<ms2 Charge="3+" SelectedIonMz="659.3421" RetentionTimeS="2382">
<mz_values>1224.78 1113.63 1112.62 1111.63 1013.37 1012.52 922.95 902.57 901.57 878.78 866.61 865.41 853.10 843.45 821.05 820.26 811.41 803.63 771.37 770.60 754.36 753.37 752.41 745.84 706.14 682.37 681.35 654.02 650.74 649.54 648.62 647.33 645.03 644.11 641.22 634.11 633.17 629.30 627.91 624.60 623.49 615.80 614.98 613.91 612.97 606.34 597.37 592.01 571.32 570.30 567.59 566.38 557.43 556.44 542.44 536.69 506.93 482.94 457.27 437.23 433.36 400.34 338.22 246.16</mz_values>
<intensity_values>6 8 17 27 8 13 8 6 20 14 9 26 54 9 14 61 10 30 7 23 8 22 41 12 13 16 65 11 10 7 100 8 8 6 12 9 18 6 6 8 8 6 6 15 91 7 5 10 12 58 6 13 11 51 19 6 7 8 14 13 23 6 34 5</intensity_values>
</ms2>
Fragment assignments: y2 (338.22); y3 (437.23); y4 (566.38); y5 (681.35); y6 (752.41); y7 (865.41); y7 2+ (433.36); y8 2+ (482.94); b9 (1012.52); b9 2+ (506.93); b10 (1111.63); b10 2+ (556.44); b11 (1224.78); b11 2+ (612.97); b12 2+ (648.62); b13 2+ (706.14); b14 2+ (770.60); b15 2+ (820.26); b16 2+ (901.57); y5 M+1 (682.37); y6 M+1 (753.37); y7 M+1 (866.61); b9 M+1 (1013.37); b10 M+1 (1112.62)
Assignment: DIALAHDLYVIADEVYR (prob. 99%)
Molecular formula: C90H138N22O28
Error: -0.3 ppm
Intensity explained: 60%
Bond coverage: 8 of 16
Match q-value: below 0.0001
Stretches of unproven order: D1-Y9

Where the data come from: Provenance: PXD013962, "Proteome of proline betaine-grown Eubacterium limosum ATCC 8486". Species sampled: Eubacterium limosum. The protein sample was treated with trypsin for digestion. Which instrument? Orbitrap Fusion. MS2 resolution: low (0.5 m/z tolerance).